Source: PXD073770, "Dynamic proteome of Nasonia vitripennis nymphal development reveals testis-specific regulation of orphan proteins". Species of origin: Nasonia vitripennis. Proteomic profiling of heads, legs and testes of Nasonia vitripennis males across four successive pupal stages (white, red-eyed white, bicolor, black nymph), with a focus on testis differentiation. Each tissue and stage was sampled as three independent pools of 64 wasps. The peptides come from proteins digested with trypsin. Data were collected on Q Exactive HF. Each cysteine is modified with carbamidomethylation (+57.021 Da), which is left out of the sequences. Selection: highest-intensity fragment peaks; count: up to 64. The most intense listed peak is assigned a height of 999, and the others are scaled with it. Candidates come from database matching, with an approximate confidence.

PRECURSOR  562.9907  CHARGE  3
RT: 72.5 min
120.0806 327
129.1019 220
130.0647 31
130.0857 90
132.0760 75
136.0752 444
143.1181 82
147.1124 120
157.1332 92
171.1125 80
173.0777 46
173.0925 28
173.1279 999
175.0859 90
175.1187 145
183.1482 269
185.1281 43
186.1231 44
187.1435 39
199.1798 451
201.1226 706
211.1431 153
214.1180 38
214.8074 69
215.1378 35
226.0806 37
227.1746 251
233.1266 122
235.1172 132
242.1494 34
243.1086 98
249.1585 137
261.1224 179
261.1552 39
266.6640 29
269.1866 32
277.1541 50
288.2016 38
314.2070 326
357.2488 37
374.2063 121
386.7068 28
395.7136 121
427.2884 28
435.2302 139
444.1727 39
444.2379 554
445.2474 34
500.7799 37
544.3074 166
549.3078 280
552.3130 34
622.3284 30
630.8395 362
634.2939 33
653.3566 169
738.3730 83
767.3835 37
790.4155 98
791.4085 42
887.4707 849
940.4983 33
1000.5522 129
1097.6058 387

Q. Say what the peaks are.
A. y1 (175.12), y2 (288.20), y4 (552.31), y5 (653.36), y6 (790.42), y6(2+) (395.71), y7 (887.47), y7(2+) (444.24), y8 (1000.55), y8(2+) (500.78), y9 (1097.61), y9(2+) (549.31), y10(2+) (630.84), b2 (201.12), b3 (314.21), b4 (427.29), y3-H2O(2+) (186.12), y6-H2O(2+) (386.71), y7-H2O(2+) (435.23), y10-NH3(2+) (622.33), a2 (173.13), internal-PL-CO (183.15), internal-TI-CO (187.14), internal-LL-CO (199.18), internal-PL (211.14), internal-TI (215.14), internal-LL (227.17), internal-YP-CO (233.13), internal-PH (235.12), internal-IY-CO (249.16), internal-YP (261.12), internal-IY (277.15), internal-IYP (374.21), imm. Y (136.08)

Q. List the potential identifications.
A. SLLIYPLPHTYTIR (confidence 99%)

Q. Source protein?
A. Succinate dehydrogenase [ubiquinone] iron-sulfur subunit, mitochondrial (A0A7M6UNT9), residues 154 to 167.